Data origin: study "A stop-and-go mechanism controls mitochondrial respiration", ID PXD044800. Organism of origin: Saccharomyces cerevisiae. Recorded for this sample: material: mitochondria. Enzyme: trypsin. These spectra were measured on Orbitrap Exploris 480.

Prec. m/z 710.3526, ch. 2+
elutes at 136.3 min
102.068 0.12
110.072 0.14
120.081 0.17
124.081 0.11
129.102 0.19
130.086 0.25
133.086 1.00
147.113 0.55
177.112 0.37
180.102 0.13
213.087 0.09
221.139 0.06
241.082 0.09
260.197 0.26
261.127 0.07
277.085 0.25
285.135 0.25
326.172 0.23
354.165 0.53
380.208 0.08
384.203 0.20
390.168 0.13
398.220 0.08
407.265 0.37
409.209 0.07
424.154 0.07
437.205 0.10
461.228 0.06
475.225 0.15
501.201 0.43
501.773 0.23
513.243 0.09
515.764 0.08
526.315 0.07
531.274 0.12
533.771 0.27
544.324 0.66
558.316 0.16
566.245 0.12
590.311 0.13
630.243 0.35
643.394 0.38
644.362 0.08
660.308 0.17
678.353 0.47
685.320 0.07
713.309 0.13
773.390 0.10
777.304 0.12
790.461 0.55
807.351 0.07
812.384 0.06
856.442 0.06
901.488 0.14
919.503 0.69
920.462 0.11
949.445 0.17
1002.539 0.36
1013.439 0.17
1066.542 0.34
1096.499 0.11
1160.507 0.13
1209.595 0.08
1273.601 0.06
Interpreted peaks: y7 919.503; y4 544.324; y1 147.113; y6 790.461; b3 354.165; parent-CH4SO 2+ 678.353; b4 501.201; y5 643.394; y3 407.265; y8-CH4SO 1002.539; b5 630.243; y8 1066.542; y8 2+ 533.771; y2 260.197; internal-M[+15.9949]E 277.085; internal-HF 285.135; y1-NH3 130.086; a3 326.172; y8-CH4SO 2+ 501.773; internal-FVH 384.203; y1-H2O 129.102; b8 1013.439; b8-CH4SO 949.445; imm F 120.081; y9-CH4SO 2+ 558.316; imm H 110.072; y7-H2O 901.488; internal-EIM[+15.9949] 390.168; b9 1160.507; y9 2+ 590.311; b6-CH4SO 713.309; b5-CH4SO 566.245; internal-FVHF 531.274; b4-CH4SO 437.205; b2 241.082; a2 213.087; internal-EFVH 513.243; internal-HFL 398.220; b10-CH4SO 1209.595; internal-M[+15.9949]EF 424.154; internal-IM[+15.9949] 261.127; y4-H2O 526.315; b7-CH4SO 812.384; b10 1273.601
Best hit: [-17.0265]-QEIM[+15.9949]EFVHFLK
Match probability: 0.99
Precursor mass error: +0.2 ppm
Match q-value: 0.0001
Protein match: Mitochondrial inner membrane m-AAA protease component YTA10 (AFG3, P39925)
Residues: 298-308
Neutral mass: 1418.691 Da
Residues whose order the peaks leave open: Q1-E2